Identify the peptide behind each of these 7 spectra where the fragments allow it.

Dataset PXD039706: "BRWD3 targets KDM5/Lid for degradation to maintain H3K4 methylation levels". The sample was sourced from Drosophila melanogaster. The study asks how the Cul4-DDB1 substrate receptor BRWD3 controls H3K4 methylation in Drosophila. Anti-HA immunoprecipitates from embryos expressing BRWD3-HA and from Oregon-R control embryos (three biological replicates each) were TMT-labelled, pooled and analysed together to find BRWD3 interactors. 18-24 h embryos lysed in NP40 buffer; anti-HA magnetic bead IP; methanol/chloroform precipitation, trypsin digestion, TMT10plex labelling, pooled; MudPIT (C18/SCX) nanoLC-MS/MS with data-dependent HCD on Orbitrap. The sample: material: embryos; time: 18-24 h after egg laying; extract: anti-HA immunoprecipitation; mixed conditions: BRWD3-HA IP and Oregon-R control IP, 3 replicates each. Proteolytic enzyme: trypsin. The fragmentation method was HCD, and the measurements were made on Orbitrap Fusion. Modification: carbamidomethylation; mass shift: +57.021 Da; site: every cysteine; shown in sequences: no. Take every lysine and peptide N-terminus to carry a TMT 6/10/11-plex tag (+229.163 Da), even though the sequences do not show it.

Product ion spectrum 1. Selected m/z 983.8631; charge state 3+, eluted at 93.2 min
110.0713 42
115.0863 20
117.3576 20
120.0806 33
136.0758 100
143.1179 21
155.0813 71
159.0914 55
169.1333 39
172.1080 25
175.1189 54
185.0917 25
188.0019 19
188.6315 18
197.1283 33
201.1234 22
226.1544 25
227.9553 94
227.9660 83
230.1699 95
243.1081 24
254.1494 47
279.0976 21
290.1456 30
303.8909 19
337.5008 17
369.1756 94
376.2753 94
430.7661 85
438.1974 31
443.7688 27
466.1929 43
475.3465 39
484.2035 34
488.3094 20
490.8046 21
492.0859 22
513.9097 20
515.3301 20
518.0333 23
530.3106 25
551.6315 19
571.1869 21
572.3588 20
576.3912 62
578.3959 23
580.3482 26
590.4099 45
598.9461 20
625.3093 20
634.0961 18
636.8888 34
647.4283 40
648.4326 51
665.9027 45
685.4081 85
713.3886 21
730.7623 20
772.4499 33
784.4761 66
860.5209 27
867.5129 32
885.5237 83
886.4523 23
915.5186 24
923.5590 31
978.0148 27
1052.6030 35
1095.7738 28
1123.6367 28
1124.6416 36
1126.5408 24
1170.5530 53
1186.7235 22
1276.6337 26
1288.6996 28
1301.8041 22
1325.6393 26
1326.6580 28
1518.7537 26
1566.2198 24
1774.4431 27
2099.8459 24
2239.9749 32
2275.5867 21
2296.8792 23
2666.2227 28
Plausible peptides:
1. KGTDLWLGVDALGLNIYEQDDR	0.75
Labelled peaks:
Imm-Y	136.0758
Imm-W	159.0914
y1	175.1189
intact tag	230.1699
y2	290.1456
b4^2	430.7661
b6^2	580.3482
b7^2	636.8888
b10^2	772.4499
b4	860.5209

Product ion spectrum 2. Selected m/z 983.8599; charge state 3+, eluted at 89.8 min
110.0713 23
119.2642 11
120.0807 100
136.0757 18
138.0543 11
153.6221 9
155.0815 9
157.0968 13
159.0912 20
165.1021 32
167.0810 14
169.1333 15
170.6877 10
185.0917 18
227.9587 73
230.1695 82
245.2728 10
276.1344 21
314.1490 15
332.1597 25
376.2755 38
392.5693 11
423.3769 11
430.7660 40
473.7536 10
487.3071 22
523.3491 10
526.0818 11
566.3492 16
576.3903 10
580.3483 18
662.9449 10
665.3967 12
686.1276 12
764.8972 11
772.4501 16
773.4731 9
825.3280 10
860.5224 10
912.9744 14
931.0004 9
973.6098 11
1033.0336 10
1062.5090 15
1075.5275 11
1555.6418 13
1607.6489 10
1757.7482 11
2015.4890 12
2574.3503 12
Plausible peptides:
1. KGTDLWLGVDALGLNIYEQDDR	0.85
Modifications: only the fixed ones; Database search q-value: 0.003
Labelled peaks:
Imm-Y	136.0757
Imm-W	159.0912
intact tag	230.1695
b4^2	430.7660
b5^2	487.3071
b6^2	580.3483
b8^2	665.3967
b10^2	772.4501
y6	825.3280
b4	860.5224
b5	973.6098

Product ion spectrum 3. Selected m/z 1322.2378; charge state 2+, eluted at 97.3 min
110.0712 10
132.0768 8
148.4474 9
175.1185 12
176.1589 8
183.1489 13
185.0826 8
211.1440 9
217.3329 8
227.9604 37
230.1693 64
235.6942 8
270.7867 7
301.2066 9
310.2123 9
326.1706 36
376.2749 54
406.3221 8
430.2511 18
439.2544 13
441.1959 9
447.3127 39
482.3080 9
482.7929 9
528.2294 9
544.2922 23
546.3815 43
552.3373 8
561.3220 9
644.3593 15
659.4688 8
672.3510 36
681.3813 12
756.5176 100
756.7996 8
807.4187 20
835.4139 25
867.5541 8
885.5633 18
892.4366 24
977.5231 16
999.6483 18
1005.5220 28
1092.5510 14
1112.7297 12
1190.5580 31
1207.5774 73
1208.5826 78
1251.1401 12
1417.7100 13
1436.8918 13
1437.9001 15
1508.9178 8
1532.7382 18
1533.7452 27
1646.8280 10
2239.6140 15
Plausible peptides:
1. AENQYGLSDPLDIIEPIVAK	0.99
Modifications: only the fixed ones; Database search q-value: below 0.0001
Labelled peaks:
int(PL-28)	183.1489
int(PL)	211.1440
intact tag	230.1693
b1	301.2066
int(PIV)	310.2123
int(DPL)	326.1706
y1	376.2749
b2	430.2511
int(PLDI)	439.2544
int(DPLD)	441.1959
y2	447.3127
b3	544.2922
y3	546.3815
int(PLDII)	552.3373
a4	644.3593
y4	659.4688
b4	672.3510
int(PLDIIE)	681.3813
y5	756.5176
a5	807.4187
b5	835.4139
y6-18	867.5541
y6	885.5633
b6	892.4366
a7	977.5231
b7	1005.5220
b8	1092.5510
b9-17	1190.5580
b9	1207.5774
b9+i	1208.5826
b11	1417.7100
y11	1436.8918
y11+i	1437.9001
b12	1532.7382
b12+i	1533.7452

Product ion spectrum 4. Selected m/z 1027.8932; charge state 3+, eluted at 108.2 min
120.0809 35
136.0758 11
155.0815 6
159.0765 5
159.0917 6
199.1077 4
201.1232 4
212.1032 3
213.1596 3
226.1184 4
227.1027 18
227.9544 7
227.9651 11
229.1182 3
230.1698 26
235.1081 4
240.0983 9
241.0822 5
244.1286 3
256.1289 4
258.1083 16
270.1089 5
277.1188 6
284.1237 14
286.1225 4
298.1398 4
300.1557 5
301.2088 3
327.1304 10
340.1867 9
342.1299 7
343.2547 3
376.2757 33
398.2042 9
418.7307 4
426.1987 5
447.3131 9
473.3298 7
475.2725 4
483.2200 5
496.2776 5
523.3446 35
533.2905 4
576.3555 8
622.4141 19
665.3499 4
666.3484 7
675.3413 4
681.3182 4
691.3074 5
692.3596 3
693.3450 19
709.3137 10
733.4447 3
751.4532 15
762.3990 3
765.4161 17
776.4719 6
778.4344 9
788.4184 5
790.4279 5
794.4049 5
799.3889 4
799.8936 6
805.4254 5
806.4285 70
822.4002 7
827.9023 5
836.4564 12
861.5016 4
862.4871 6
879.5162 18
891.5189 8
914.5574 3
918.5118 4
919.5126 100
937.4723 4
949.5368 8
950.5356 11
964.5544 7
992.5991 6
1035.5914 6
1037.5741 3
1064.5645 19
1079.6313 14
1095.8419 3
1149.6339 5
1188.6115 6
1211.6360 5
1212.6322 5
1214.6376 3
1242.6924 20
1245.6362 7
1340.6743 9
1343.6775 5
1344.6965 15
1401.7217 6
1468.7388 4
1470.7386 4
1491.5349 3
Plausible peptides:
1. TTCTLIPGDGVGPELVYSLQEVFK	0.99
Modifications: only the fixed ones; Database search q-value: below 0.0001
Labelled peaks:
Imm-F	120.0809
Imm-Y	136.0758
int(PG)	155.0815
int(PE-28)	199.1077
int(SL)	201.1232
int(LV)	213.1596
int(PE)	227.1027
int(EV)	229.1182
intact tag	230.1698
int(QE-18)	240.0983
int(QE)	258.1083
int(PGD)	270.1089
int(GPE)	284.1237
int(PGDG)	327.1304
int(PEL)	340.1867
y1	376.2757
int(PGDGV)	426.1987
int(PGDGVG)	483.2200
y2	523.3446
y3	622.4141
a4	665.3499
b4	693.3450
y4-18	733.4447
y4	751.4532
a5	778.4344
b5-18	788.4184
b5	806.4285
y5-18	861.5016
y5-17	862.4871
y5	879.5162
a6	891.5189
b6	919.5126
y6	992.5991
y7	1079.6313
b9	1188.6115
y8	1242.6924
b10	1245.6362
b11	1344.6965
b12	1401.7217

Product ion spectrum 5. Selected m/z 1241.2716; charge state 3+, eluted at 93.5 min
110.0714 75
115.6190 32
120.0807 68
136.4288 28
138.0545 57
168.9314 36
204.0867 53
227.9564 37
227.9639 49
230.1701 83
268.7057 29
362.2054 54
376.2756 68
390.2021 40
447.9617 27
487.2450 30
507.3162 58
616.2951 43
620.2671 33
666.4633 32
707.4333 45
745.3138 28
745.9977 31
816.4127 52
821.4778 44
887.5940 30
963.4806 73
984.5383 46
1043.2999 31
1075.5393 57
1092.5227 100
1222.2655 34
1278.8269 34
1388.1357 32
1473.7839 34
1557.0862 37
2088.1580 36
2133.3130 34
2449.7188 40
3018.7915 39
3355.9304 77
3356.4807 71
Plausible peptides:
1. CPESLFQPSFLGM[Oxidation]EACGIHETTYNSIMK	0.90
Modifications: oxidation on M13; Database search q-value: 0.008
Labelled peaks:
Imm-H	110.0714
Imm-F	120.0807
intact tag	230.1701
a1	362.2054
y1	376.2756
b1	390.2021
y2	507.3162
b3	616.2951
y4	707.4333
b5	816.4127
y5	821.4778
b6	963.4806
y6	984.5383

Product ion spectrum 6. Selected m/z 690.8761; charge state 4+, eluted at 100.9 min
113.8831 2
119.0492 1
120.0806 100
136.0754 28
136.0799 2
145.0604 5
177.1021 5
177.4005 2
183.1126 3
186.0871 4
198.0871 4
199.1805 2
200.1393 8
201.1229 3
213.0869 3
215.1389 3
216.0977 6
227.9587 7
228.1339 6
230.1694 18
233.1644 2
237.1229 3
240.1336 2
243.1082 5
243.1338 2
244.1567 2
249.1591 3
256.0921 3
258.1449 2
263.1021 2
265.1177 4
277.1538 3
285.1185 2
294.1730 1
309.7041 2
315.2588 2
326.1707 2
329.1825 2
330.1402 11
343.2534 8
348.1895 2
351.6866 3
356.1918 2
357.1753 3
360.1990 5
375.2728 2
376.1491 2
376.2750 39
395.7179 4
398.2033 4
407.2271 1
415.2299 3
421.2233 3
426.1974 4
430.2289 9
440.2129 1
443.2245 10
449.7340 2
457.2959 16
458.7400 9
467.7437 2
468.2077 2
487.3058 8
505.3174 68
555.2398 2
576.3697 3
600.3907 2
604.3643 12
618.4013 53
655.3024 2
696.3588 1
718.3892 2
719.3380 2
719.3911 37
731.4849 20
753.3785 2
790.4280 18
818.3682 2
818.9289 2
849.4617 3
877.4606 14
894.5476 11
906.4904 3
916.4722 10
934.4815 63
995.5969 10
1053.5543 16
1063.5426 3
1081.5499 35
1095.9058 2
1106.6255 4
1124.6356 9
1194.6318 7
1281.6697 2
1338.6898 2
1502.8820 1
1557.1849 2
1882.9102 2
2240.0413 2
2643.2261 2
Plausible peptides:
1. INFDASGFISGANIETYLLEK	0.99
Modifications: only the fixed ones; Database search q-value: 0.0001
Labelled peaks:
Imm-F	120.0806
Imm-Y	136.0754
int(SG)	145.0604
int(IS-18)	183.1126
int(AN)	186.0871
int(ASG-18)	198.0871
int(NI-28)	200.1393
int(IS)	201.1229
int(IE-28)	215.1389
int(ASG)	216.0977
int(NI)	228.1339
intact tag	230.1694
int(TY-28)	237.1229
int(ISG-18)	240.1336
int(GAN)	243.1082
int(IE)	243.1338
y2-18^2	244.1567
int(YL-28)	249.1591
int(ISG)	258.1449
int(FD)	263.1021
int(TY)	265.1177
int(YL)	277.1538
y3^2	309.7041
a1	315.2588
int(ISGA)	329.1825
int(SGAN)	330.1402
b1	343.2534
int(FIS)	348.1895
int(GANI)	356.1918
int(NIE)	357.1753
y1	376.2750
b2	457.2959
y2-18	487.3058
y2	505.3174
a3	576.3697
y3-18	600.3907
b3	604.3643
y3	618.4013
b4	719.3911
y4	731.4849
b5	790.4280
a6	849.4617
b6	877.4606
y5	894.5476
a7	906.4904
b7-18	916.4722
b7	934.4815
y6	995.5969
a8	1053.5543
b8-18	1063.5426
b8	1081.5499
y7-18	1106.6255
y7	1124.6356
b9	1194.6318
b10	1281.6697
b11	1338.6898

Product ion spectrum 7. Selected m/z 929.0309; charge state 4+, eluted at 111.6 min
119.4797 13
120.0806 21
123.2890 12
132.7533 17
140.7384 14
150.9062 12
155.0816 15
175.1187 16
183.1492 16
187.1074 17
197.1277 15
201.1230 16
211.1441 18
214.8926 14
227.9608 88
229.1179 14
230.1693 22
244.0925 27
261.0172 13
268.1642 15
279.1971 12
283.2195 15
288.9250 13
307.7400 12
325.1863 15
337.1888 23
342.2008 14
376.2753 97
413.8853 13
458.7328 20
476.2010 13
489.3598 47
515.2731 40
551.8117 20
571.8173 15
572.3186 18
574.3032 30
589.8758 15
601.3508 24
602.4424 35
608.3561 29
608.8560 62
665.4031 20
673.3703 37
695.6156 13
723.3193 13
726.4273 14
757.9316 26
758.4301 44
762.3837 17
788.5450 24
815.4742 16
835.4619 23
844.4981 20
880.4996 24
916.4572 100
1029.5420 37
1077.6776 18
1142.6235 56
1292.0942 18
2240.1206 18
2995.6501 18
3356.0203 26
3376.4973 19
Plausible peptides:
1. SQEVQDLLLLDVTPLSLGIETAGGVM[Oxidation]SVLIK	0.90
Modifications: oxidation on M26; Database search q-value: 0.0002
Labelled peaks:
intact tag	230.1693
int(DLL)	342.2008
y1	376.2753
y2	489.3598
b3	574.3032
y3	602.4424
b4	673.3703
y5	788.5450
b6	916.4572
b7	1029.5420
b8	1142.6235